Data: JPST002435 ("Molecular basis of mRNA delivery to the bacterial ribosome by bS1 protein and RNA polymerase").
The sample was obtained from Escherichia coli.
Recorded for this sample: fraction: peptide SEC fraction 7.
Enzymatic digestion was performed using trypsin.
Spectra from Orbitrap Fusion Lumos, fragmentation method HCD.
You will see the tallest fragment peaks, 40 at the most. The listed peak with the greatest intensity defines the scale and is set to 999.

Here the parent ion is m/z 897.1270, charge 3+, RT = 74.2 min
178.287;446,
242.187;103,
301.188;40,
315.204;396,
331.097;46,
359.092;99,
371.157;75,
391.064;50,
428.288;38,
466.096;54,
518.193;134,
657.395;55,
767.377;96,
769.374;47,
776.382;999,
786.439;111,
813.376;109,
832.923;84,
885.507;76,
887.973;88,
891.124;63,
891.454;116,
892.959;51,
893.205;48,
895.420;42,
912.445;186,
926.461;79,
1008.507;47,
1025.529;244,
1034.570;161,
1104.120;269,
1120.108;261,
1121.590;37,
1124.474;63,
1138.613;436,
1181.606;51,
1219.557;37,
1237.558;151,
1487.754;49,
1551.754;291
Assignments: none made
Best match: unknown
Neutral mass: 2688.359 Da